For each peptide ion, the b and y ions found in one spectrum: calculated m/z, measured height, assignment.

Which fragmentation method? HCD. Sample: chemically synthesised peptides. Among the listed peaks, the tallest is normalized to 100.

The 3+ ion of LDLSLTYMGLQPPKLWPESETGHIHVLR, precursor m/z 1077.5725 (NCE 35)
175.119	35	y1
229.118	34	b2
288.203	8	y2
342.202	15	b3
387.271	10	y3
429.234	25	b4
524.330	21	y4
637.414	7	y5
687.860	18	y12^2
780.900	9	y13^2
831.495	11	y7
901.489	4	y15^2
932.542	17	y8
950.015	10	y16^2
998.542	88	y17^2
1061.585	9	y9
1062.571	5	y18^2
1147.624	8	y20^2
1148.617	28	y10
1277.660	6	y11
1294.676	7	y22^2
1374.712	100	y12
1560.792	27	y13
1673.876	9	y14
1996.076	6	y17

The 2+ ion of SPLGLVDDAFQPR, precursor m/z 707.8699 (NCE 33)
175.119	4	y1
185.092	62	b2
272.172	30	y2
298.176	23	b3
355.198	55	b4
400.230	10	y3
468.282	31	b5
474.233	1	y8^2
547.299	12	y4
567.350	8	b6
615.828	1	y11^2
618.336	53	y5
664.354	12	y12^2
682.377	2	b7
733.363	41	y6
797.404	2	b8
848.390	81	y7
868.441	1	b9
947.458	97	y8
1015.509	1	b10
1060.542	30	y9
1117.564	100	y10
1143.568	1	b11
1230.648	31	y11
1240.621	1	b12

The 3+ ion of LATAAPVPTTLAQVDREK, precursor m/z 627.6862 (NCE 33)
147.113	13	y1
185.128	29	b2
286.176	7	b3
357.213	4	b4
423.227	2	y7^2
428.250	3	b5
432.257	5	y3
530.293	3	y9^2
547.283	2	y4
580.817	3	y10^2
629.344	100	y11^2
646.352	4	y5
678.878	4	y12^2
727.404	40	y13^2
762.923	19	y14^2
774.410	6	y6
798.441	7	y15^2
845.448	11	y7
848.965	6	y16^2
884.484	3	y17^2
958.532	5	y8
1059.579	4	y9
1160.627	3	y10
1257.680	29	y11
1453.801	4	y13

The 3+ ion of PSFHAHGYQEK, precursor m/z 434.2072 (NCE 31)
147.113	34	y1
185.092	13	b2
235.113	8	b4^2
276.155	12	y2
339.161	5	b6^2
367.672	5	b7^2
381.182	24	y6^2
416.701	8	y7^2
449.204	7	b8^2
485.230	60	y8^2
513.233	7	b9^2
558.765	28	y9^2
567.277	9	y4
602.281	100	y10^2
624.299	41	y5
761.358	30	y6
832.395	28	y7
897.400	6	b8

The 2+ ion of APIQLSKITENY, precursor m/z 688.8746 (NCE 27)
169.097	100	b2
182.081	52	y1
282.181	45	b3
296.124	68	y2
410.240	69	b4
425.167	10	y3
476.795	5	b9^2
523.324	56	b5
526.214	17	y4
541.316	25	b10^2
548.288	6	y9^2
598.338	31	b11^2
604.830	7	y10^2
610.356	17	b6
639.298	9	y5
653.356	64	y11^2
738.451	22	b7
767.393	24	y6
851.535	43	b8
854.425	92	y7
952.583	25	b9
967.509	88	y8
1081.625	35	b10
1095.568	71	y9
1195.668	11	b11
1208.652	41	y10

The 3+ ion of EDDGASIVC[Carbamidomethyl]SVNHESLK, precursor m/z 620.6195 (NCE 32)
147.113	30	y1
245.077	14	b2
260.197	10	y2
347.229	20	y3
360.104	2	b3
364.190	1	y6^2
417.125	1	b4
457.241	9	y8^2
476.271	16	y4
488.162	2	b5
537.256	78	y9^2
575.194	2	b6
586.790	100	y10^2
613.330	20	y5
643.332	28	y11^2
686.848	62	y12^2
722.367	15	y13^2
727.373	30	y6
750.877	17	y14^2
808.391	11	y15^2
826.442	15	y7
865.904	3	y16^2
913.474	49	y8
1073.504	68	y9
1172.573	36	y10
1285.657	2	y11
1372.689	1	y12

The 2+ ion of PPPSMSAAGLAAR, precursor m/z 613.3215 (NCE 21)
195.113	8	b2
487.299	1	y5
510.238	1	b5
516.269	36	y11^2
558.336	3	y6
564.795	100	y12^2
629.373	1	y7
716.405	4	y8
847.445	1	y9
934.477	2	y10
1031.530	28	y11
1128.583	2	y12

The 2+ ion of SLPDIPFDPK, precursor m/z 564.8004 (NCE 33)
147.113	17	y1
201.123	16	b2
244.166	100	y2
298.176	6	b3
359.193	5	y3
464.742	12	y8^2
603.314	51	y5
716.398	19	y6
831.425	12	y7
928.477	29	y8

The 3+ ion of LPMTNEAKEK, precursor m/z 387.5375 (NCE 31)
147.113	49	y1
238.147	26	y4^2
276.155	27	y2
404.250	39	y3
410.214	29	y7^2
475.287	32	y4
475.734	26	y8^2
524.261	30	y9^2
604.330	18	y5
718.373	35	y6
819.421	100	y7
950.461	41	y8

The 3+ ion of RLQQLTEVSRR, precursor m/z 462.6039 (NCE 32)
175.119	64	y1
199.629	4	b3^2
209.630	4	y3^2
259.164	60	y4^2
263.658	9	b4^2
270.192	13	b2
320.200	3	b5^2
323.685	8	y5^2
370.724	10	b6^2
374.209	10	y6^2
398.251	51	b3
418.252	22	y3
430.751	6	y7^2
494.780	10	y8^2
517.320	18	y4
526.310	87	b4
558.810	23	y9^2
606.346	30	b10^2
615.352	100	y10^2
639.394	26	b5
646.363	21	y5
740.441	10	b6
747.411	17	y6
869.484	27	b7
1055.584	4	b9